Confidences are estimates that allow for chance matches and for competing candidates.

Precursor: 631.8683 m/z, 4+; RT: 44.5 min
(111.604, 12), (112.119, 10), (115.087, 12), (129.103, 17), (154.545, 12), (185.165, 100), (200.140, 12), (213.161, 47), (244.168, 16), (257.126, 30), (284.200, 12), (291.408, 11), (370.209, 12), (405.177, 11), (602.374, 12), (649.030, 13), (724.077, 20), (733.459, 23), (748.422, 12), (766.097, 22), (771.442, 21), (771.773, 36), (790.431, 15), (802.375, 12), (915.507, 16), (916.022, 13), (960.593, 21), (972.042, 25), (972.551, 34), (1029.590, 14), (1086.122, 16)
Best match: LVAANILGRPVEEAMNILKFTPK
Match confidence: strong, 90%
Mods: none | Molecular formula: C115H194N30O31S | Calculated monoisotopic mass: 2523.4247 Da | Mass error: +7.7 ppm | Matched intensity: 69% | Backbone bonds with an ion: 8 of 22 | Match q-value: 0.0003 | Observed mass: 2523.444 Da
Peak annotations:
y(2)	244.168
y(6)	733.459
y(8)	960.593
y(16)²⁺	915.507
y(17)²⁺	972.042
y(19)³⁺	724.077
y(21)³⁺	771.442
b(2)	213.161
b(3)	284.200
y(1)-H2O	129.103
y(5)-H2O	602.374
a(2)	185.165
internal-AAN	257.126
internal-AANI	370.209
y(21)³⁺ M+1	771.773
y(17)²⁺ M+1	972.551

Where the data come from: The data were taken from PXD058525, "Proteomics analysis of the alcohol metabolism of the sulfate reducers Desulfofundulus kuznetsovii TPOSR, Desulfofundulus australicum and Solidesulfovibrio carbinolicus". Sample details: material: cells; genotype: wild type; treatment: electron donor: ethanol; dose: 20 mM; medium: sulfate basal medium with cobalt and vitamin B12; time: mid-exponential phase. Peptides were generated by digestion with trypsin. Spectra were acquired by HCD fragmentation; the instrument was Orbitrap Exploris 480.